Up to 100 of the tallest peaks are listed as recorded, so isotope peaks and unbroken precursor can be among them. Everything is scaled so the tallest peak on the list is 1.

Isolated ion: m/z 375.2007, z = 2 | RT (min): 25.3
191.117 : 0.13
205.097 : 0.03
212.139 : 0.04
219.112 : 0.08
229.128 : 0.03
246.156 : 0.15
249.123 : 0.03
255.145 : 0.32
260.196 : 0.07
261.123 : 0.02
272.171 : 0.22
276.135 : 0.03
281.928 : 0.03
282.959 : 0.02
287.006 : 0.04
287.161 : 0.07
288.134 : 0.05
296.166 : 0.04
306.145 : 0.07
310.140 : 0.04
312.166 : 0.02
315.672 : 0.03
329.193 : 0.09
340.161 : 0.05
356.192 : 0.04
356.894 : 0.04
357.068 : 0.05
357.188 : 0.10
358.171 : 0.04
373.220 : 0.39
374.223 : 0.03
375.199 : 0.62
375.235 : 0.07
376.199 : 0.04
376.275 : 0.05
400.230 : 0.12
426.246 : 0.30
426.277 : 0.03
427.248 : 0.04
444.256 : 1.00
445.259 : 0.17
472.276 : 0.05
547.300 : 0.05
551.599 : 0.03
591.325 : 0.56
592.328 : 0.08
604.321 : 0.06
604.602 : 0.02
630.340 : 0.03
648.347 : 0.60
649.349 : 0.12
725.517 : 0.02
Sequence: TGFATPR
Confidence: near certain
Modifications: none; Chemical formula: C33H52N10O10; Theoretical neutral mass: 748.3868 Da; Bonds covered: 5 of 6; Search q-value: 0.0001; Precursor neutral mass: 748.387 Da
Identified fragments: 444.256 y4, 375.199 precursor++, 648.347 y6, 591.325 y5, 373.220 y3, 255.145 y2-NH3, 426.246 y4-H2O, 272.171 y2, 445.259 y4 13C, 191.117 internal-FA-CO, 649.349 y6 13C, 592.328 y5 13C, 219.112 internal-FA, 287.161 y5-H2O++, 306.145 b3, 288.134 b3-H2O, 296.166 y5++, 427.248 y4-H2O 13C, 356.192 y3-NH3, 630.340 y6-H2O, 205.097 internal-GF, 276.135 internal-GFA, 374.223 y3 13C, 315.672 y6-H2O++

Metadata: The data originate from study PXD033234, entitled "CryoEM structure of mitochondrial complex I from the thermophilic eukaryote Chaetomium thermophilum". The sample was sourced from Thermochaetoides thermophila. Experimental condition: material: purified mitochondrial complex I. Digested with trypsin. Instrument = Orbitrap Fusion Lumos; fragmentation = HCD.